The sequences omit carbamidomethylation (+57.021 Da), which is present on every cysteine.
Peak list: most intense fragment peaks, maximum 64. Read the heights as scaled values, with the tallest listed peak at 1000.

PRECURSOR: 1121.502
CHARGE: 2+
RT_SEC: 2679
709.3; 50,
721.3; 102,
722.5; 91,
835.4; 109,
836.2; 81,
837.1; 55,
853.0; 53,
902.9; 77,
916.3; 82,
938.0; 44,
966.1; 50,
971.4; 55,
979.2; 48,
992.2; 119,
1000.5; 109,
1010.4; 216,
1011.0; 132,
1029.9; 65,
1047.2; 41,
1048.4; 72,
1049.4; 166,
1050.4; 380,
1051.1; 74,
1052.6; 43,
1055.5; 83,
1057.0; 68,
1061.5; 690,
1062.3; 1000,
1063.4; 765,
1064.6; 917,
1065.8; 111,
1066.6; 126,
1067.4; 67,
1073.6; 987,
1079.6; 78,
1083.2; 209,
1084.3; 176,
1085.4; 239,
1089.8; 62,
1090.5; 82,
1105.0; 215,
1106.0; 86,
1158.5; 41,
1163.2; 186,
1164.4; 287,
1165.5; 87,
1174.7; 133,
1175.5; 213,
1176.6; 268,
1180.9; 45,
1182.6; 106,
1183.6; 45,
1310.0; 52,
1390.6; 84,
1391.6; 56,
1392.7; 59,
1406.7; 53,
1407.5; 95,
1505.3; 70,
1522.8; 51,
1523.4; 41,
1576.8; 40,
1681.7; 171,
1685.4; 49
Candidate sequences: {"GSPGALSS(ph)DSELPENPYSQVK": "45%", "GSPGALS(ph)SDSELPENPYSQVK": "40%", "GS(ph)PGALSSDSELPENPYSQVK": "10%"}
Taxon: Mus musculus | Neutral mass: 2240.989 Da
Annotation under the best match:
m/z 709.3: a8
m/z 721.3: y6
m/z 835.4: y7
m/z 1000.5: y19-H3PO4(2+)
m/z 1049.4: y19(2+)
m/z 1050.4: b11-H2O
m/z 1061.5: y9
m/z 1174.7: y10
m/z 1390.6: y12
m/z 1391.6: y12 isotope
m/z 1407.5: b14

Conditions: Sample origin: Mus musculus. Experimental condition: run type: fraction series; material: testis; extract: phosphopeptides, SCX-IMAC enrichment; fraction: 3. Digest: trypsin. Note that the data were acquired on LTQ Orbitrap with CID fragmentation. Low-resolution MS/MS; allow 0.5 m/z on fragment masses.